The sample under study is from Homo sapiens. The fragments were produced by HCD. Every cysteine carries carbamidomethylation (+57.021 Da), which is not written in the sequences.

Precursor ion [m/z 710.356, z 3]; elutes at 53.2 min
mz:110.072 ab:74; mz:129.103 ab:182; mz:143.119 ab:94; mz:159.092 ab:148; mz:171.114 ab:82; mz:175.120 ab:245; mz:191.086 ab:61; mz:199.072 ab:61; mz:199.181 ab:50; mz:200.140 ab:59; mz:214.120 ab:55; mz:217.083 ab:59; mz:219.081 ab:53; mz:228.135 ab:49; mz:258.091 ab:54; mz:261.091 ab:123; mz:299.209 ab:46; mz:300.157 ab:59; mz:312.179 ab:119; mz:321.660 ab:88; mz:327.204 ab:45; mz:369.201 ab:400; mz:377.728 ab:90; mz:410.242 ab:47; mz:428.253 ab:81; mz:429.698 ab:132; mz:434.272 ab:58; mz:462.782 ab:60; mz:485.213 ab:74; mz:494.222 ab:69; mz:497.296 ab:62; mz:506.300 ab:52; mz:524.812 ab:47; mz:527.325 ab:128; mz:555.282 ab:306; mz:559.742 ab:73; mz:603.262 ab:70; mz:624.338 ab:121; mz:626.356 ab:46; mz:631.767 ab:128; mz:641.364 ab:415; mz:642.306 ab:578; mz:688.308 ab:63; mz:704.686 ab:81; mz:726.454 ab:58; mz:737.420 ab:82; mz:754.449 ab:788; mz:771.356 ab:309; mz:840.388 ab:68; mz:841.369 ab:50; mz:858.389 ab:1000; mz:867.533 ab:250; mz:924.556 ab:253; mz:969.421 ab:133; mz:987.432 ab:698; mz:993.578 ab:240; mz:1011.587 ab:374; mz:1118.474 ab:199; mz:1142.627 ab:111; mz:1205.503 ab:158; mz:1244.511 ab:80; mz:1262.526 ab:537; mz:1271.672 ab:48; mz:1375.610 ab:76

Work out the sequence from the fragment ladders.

Taking the precursor at m/z 710.356 with its charge of 3+, we get a neutral mass of 2128.046 Da.

y fragments, read from the C-terminus, starting with one water and one proton (19.018):
y1 175.120: +156.102 = R
y2 312.179: +137.059 = H
y3 369.201: +57.022 = G
y4 555.282: +186.081 = W
y6 771.356: +216.074 = a gap consistent with D + T, or E + S
y7 858.389: +87.033 = S
y8 987.432: +129.043 = E
y9 1118.474: +131.042 = M
y10 1205.503: +87.029 = S
y11 1262.526: +57.023 = G
y12 1375.610: +113.084 = L/I
The gap from the last y ion to the whole peptide (MH+) is 753.44, which corresponds to a gap of unknown composition

We read the b series from the N-terminus, starting from a proton (1.007):
b 299.209: +298.202 = a gap of unknown composition
b 428.253: +129.044 = E
b 527.325: +99.072 = V
b 641.364: +114.039 = N
b 754.449: +113.085 = L/I
b 867.533: +113.084 = L/I
b 924.556: +57.023 = G
b 1011.587: +87.031 = S
b 1142.627: +131.040 = M
b 1271.672: +129.045 = E

Sequence with mass gaps: [298.202 Da]EVNLLGSMES[216.074 Da]WGHR. I and L are not distinguished.

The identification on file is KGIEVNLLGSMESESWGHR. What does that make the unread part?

298.202 Da is KGI, whose residues add up to 298.200.
216.074 Da is ES, whose residues add up to 216.075.
Peptide mass: 2128.037 Da (calculated).

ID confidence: almost certain, 99%
Fragment assignments:
imm H	110.072
int GI-CO	143.119
imm W	159.092
int GI	171.114
y1	175.120
int SM-CO	191.086
int ES-H2O	199.072
int NL-CO	200.140
int VN	214.120
int ES	217.083
int SM	219.081
int NL	228.135
int ME	261.091
b3	299.209
int GIE	300.157
y2	312.179
y5 2+	321.660
int VNL	327.204
y3	369.201
b7 2+	377.728
b4-H2O	410.242
b4	428.253
y7 2+	429.698
b8 2+	434.272
b9 2+	462.782
y8-H2O 2+	485.213
y8 2+	494.222
b10-H2O 2+	497.296
b10 2+	506.300
b5	527.325
y4	555.282
y9 2+	559.742
y10 2+	603.262
b6-NH3	624.338
y11 2+	631.767
b6	641.364
y12 2+	688.308
parent-NH3 3+	704.686
a7	726.454
b7-NH3	737.420
b7	754.449
y6	771.356
y7-NH3	841.369
y7	858.389
b8	867.533
b9	924.556
y8-H2O	969.421
y8	987.432
b10-H2O	993.578
b10	1011.587
y9	1118.474
b11	1142.627
y10	1205.503
y11-H2O	1244.511
y11	1262.526
b12	1271.672
y12	1375.610